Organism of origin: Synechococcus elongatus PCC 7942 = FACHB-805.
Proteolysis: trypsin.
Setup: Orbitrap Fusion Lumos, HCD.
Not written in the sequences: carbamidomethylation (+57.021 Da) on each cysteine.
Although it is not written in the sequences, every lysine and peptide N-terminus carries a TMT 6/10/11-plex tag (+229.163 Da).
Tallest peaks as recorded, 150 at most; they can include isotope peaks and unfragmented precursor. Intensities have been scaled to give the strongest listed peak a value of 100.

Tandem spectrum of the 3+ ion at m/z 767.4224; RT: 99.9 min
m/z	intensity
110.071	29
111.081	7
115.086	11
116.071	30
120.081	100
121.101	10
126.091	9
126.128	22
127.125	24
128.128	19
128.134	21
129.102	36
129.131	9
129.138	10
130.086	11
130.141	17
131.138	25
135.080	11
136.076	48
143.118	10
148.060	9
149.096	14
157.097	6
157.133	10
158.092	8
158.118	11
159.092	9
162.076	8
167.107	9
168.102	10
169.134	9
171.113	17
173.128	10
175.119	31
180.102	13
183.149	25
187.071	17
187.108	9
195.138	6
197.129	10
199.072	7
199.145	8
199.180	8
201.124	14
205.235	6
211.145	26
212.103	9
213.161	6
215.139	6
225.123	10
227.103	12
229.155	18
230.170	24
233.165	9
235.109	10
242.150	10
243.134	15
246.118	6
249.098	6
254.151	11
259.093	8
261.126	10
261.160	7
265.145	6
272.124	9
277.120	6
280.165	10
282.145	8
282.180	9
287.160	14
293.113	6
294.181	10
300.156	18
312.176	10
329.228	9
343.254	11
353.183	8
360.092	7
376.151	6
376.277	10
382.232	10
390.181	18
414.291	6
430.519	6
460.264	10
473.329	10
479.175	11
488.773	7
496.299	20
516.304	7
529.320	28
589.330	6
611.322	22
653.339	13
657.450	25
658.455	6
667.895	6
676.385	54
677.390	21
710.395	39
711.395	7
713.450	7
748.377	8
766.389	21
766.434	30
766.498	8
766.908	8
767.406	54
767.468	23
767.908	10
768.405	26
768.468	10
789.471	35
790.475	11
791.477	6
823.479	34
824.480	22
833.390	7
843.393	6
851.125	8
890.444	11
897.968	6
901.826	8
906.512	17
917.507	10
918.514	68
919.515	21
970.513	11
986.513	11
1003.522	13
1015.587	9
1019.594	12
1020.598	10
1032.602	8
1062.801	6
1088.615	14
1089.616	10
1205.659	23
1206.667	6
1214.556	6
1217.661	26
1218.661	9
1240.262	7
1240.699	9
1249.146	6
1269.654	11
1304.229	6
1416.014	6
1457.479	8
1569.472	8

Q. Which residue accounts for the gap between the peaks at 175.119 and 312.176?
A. Gap: 137.057 | Match: histidine (H) | Residue mass: 137.059

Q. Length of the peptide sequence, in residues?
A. The peptide has 18 residues.

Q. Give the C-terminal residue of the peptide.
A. Arginine, R.

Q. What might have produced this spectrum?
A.
  LADFLELGELM(ox)IVDALHR: very high

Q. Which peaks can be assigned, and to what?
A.
175.12  y1
312.18  y2
496.30  y4
611.32  y5
710.40  y6
823.48  y7
970.51  y8
1269.65  y11
653.34  y17+++
343.25  b1
414.29  b2
529.32  b3
676.39  b4
789.47  b5
918.51  b6
1088.62  b8
1217.66  b9
158.09  y1-NH3
906.51  y8-CH4SO
1019.59  y9-CH4SO
1205.66  y11-CH4SO
282.15  ELG-H2O internal
300.16  ELG internal
110.07  imm. H
120.08  imm. F
230.17  tag ion
126.13  reporter ion
127.13  reporter ion
128.13  reporter ion
128.13  reporter ion
129.13  reporter ion
129.14  reporter ion
130.14  reporter ion
131.14  reporter ion
677.39  b4 iso1
711.40  y6 iso1
790.48  b5 iso1
791.48  b5 iso2
824.48  y7 iso1
919.52  b6 iso1
1020.60  y9-CH4SO iso1
1089.62  b8 iso1
1206.67  y11-CH4SO iso1
1218.66  b9 iso1